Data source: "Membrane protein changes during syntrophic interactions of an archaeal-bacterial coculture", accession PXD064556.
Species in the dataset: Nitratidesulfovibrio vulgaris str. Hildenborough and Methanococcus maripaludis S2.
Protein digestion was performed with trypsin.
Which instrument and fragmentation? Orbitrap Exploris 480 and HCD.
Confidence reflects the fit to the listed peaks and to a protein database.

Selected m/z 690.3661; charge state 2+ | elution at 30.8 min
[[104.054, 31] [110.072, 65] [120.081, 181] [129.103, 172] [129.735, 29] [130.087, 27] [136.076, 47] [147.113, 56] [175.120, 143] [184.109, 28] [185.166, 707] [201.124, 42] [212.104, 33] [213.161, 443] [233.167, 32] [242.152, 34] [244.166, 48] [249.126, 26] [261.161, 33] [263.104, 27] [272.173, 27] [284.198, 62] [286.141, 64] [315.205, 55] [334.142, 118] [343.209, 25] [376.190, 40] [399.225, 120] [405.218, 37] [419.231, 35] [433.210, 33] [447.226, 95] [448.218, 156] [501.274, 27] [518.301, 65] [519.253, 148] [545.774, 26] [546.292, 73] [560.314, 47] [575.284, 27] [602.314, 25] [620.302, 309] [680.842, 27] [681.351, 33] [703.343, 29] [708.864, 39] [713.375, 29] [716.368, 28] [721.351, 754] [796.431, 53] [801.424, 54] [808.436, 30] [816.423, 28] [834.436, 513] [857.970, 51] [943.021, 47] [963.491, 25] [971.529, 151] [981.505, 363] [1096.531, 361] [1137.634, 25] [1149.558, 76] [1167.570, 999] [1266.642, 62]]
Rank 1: LVADFLTTAGTDR 99%
Modified residues: none; Formula: C60H98N16O21; Bond coverage: 10 of 12; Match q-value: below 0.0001; Species: Nitratidesulfovibrio vulgaris
Explained peaks: 120.081 (F immonium); 175.120 (y1); 185.166 (a2); 213.161 (b2); 233.167 (internal-FL-CO); 261.161 (internal-FL); 263.104 (internal-DF); 284.198 (b3); 286.141 (internal-VAD); 334.142 (internal-ADF); 376.190 (internal-DFL); 399.225 (b4); 433.210 (internal-VADF); 447.226 (internal-ADFL); 448.218 (y4); 518.301 (a5); 519.253 (y5); 546.292 (b5); 575.284 (y11-H2O^2); 620.302 (y6); 703.343 (y7-H2O); 721.351 (y7); 816.423 (y8-H2O); 834.436 (y8); 963.491 (y9-H2O); 971.529 (b10-H2O); 981.505 (y9); 1096.531 (y10); 1149.558 (y11-H2O); 1167.570 (y11); 1266.642 (y12)